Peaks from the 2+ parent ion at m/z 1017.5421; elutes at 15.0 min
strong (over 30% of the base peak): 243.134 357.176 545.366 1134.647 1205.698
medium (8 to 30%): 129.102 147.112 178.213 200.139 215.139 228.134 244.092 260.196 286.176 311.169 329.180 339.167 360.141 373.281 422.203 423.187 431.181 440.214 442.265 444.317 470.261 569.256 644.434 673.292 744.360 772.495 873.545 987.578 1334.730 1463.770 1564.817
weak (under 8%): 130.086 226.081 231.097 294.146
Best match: IENLTEEAFNTQVTALIK [high]
Mods: none; Molecular formula: C90H148N22O31; Monoisotopic mass: 2033.0681 Da; Precursor error: +0.8 ppm; Matched intensity: 86%; Cleavages seen: 16 of 17; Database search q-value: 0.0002; Order not fixed by the main ion series: I1-E2
Fragment ions:
357.176,b3
243.134,b2
545.366,y5
1205.698,y11
1134.647,y10
215.139,a2
987.578,y9
1463.770,y13
200.139,internal-NL-CO
1334.730,y12
1564.817,y14
228.134,internal-NL
873.545,y8
444.317,y4
244.092,internal-EN
329.180,a3
147.112,y1
260.196,y2
442.265,a4
644.434,y6
373.281,y3
470.261,b4
286.176,internal-TAL
772.495,y7
360.141,internal-TEE
129.102,y1-H2O
339.167,b3-H2O
226.081,internal-EN-H2O
130.086,y1-NH3
231.097,internal-TE

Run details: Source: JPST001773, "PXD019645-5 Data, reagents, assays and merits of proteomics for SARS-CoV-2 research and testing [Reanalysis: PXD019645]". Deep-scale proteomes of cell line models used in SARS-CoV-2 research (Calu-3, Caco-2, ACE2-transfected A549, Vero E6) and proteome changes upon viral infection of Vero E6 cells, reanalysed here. Proteolytic enzyme: trypsin. The data come from Orbitrap Fusion Lumos.